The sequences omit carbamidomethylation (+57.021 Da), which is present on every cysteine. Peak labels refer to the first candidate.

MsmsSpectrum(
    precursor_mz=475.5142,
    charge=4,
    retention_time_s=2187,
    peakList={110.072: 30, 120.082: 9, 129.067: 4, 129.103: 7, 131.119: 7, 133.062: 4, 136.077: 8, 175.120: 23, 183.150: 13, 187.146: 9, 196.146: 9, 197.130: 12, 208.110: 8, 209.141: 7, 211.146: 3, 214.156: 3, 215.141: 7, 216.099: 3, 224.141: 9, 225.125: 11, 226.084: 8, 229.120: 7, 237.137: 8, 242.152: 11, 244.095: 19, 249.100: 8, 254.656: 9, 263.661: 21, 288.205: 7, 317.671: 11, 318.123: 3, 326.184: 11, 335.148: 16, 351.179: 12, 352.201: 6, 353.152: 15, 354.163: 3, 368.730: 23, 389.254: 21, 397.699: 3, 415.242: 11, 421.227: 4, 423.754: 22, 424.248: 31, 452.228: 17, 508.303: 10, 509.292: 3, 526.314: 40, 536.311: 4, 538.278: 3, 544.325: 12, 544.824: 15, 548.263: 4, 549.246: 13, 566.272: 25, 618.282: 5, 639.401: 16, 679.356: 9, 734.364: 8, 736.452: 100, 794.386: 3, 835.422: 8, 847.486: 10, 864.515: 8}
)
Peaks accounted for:
175.120: y(1)
288.205: y(2)
389.254: y(3)
526.314: y(4)
263.661: y(4)²⁺
639.401: y(5)
736.452: y(6)
368.730: y(6)²⁺
864.515: y(7)
216.099: b(2)
452.228: b(4)
566.272: b(5)
679.356: b(6)
794.386: b(7)
397.699: b(7)²⁺
508.303: y(4)-H2O
509.292: y(4)-NH3
254.656: y(4)-H2O²⁺
847.486: y(7)-NH3
423.754: y(7)-H2O²⁺
424.248: y(7)-NH3²⁺
544.325: y(9)-H2O²⁺
544.824: y(9)-NH3²⁺
335.148: b(3)-H2O
548.263: b(5)-H2O
549.246: b(5)-NH3
538.278: a(5)
183.150: internal PL-CO
187.146: internal TL-CO
197.130: internal TL-H2O
209.141: internal HV-CO
211.146: internal PL
214.156: internal QL-CO
215.141: internal TL
229.120: internal LD
237.137: internal HV
242.152: internal QL
244.095: internal DQ
351.179: internal HVN
352.201: internal LHT
110.072: immonium H
Peptide candidates:
1. SQHVNLDQLQPLHTLR [0.99]
Modified residues: none; Chemical formula: C82H135N27O25; Calculated mass: 1898.0122 Da; Matched intensity: 78%; Cleavages seen: 12 of 15; Species: Homo sapiens; Precursor neutral mass: 1898.028 Da; Order taken from the database: S1-Q2, H3-V4, Q8-L9

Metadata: In terms of species, the sample is from Homo sapiens. These are HCD spectra.